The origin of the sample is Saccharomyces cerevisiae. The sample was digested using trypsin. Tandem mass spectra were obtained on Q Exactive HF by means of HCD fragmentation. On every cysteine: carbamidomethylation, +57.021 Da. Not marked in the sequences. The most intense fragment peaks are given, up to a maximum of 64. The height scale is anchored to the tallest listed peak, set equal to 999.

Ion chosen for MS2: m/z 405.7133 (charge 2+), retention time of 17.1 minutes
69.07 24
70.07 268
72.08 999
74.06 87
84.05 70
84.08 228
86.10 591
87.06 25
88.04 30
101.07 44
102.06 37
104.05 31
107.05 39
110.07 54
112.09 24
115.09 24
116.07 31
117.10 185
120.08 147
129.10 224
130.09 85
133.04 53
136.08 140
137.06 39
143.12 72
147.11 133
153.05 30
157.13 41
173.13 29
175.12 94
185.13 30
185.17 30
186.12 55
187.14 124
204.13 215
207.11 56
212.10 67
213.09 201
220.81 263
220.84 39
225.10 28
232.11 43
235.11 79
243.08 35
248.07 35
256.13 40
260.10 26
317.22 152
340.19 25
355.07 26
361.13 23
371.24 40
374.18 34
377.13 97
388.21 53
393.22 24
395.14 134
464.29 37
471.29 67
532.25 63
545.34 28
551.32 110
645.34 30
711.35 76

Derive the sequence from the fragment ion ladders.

Charge 2+ and m/z 405.7133 put the neutral mass of the precursor at 809.412 Da.

For the y series, read from the C-terminus and start from water plus a proton (19.018):
y1 147.11: +128.09 = K
y2 204.13: +57.02 = G
y3 317.22: +113.09 = L/I
y4 464.29: +147.07 = F
y5 551.32: +87.03 = S
y6 711.35: +160.03 = C(+57.02)
Difference between MH+ and the last y ion: 99.07 = V

Record: peptide VCSFLGK, matched; mass 809.411 Da, calculated. Note that the steps do not separate L from I.

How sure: firm
Peak assignments: 147.11 = y1; 204.13 = y2; 317.22 = y3; 464.29 = y4; 551.32 = y5; 711.35 = y6; 260.10 = b2; 129.10 = y1-H2O; 130.09 = y1-NH3; 186.12 = y2-H2O; 232.11 = a2; 207.11 = int(SF-CO); 235.11 = int(SF); 248.07 = int(CS); 377.13 = int(CSF-H2O); 395.14 = int(CSF); 72.08 = imm(V); 84.08 = imm(K-NH3); 86.10 = imm(L/I); 120.08 = imm(F); 133.04 = imm(C(cam))